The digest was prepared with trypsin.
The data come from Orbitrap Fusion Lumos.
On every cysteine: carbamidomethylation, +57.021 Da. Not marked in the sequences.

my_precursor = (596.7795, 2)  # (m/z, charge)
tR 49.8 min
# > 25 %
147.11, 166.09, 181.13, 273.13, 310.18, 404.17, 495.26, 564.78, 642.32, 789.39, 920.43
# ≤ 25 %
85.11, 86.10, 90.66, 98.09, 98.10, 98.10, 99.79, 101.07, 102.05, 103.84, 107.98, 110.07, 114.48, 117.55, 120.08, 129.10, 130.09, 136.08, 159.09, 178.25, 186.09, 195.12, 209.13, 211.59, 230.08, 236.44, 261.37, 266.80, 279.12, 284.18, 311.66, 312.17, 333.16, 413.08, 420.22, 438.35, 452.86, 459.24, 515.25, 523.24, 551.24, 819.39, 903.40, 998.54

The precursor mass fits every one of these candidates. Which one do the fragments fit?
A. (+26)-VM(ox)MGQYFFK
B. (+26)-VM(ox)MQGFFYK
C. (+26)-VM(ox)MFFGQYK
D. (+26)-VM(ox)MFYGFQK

C, namely (+26)-VM(ox)MFFGQYK. The matched b and y ions number 5 for A, 6 for B, 9 for C and 7 for D.

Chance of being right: 90%
Peak labels: y7 920.43; b2 273.13; y6 789.39; y5 642.32; y2 310.18; precursor-CH4SO²⁺ 564.78; y4 495.26; b3 404.17; y1 147.11; immonium Y 136.08; a1 98.10; y1-H2O 129.10; b2-CH4SO 209.13; b4 551.24; a4 523.24; immonium F 120.08; y1-NH3 130.09; internal-FGQ 333.16; internal-GQ 186.09; internal-MF 279.12; b7-CH4SO 819.39; y3-H2O 420.22; immonium Q 101.07